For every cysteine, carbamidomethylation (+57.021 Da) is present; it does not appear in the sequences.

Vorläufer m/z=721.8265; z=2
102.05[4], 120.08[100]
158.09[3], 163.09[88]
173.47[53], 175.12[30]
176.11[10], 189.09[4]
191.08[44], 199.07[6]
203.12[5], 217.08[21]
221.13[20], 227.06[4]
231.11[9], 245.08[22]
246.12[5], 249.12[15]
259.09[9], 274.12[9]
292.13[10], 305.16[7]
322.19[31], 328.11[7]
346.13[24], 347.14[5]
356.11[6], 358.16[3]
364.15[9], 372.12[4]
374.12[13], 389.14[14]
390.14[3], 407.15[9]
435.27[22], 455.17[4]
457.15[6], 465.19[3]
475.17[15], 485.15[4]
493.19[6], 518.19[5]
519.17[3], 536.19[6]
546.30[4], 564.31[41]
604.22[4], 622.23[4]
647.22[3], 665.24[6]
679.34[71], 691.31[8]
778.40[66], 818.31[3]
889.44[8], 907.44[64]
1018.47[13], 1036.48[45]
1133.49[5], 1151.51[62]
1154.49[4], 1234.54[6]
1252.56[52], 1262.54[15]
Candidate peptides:
1. (carb)-FTDEEVDELFR (0.80)
Annotated peaks: 120.08 [imm(F)], 163.09 [a1], 679.34 [y5], 778.40 [y6], 907.44 [y7], 1151.51 [y9], 1252.56 [y10], 1036.48 [y8], 191.08 [b1], 564.31 [y4], 322.19 [y2], 175.12 [y1], 435.27 [y3], 245.08 [DE internal], 217.08 [TD internal], 389.14 [b3-H2O], 374.12 [DEE internal], 1018.47 [y8-H2O], 292.13 [b2], 407.15 [b3], 259.09 [EE internal], 274.12 [b2-H2O], 889.44 [y7-H2O], 305.16 [y2-NH3], 1234.54 [y10-H2O], 536.19 [b4], 199.07 [TD-H2O internal], 665.24 [b5], 356.11 [DEE-H2O internal], 1133.49 [y9-H2O], 518.19 [b4-H2O], 189.09 [TD-CO internal], 227.06 [DE-H2O internal], 546.30 [y4-H2O], 102.05 [imm(E)], 647.22 [b5-H2O], 358.16 [EEV internal], 158.09 [y1-NH3]

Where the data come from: Sample species: Labeo rohita. Conditions of this sample: material: intestine tissue; treatment: vehicle (PBS injection); time: 48 hours post infection. The peptides result from digestion with trypsin. Run on Orbitrap Fusion, fragmented with HCD.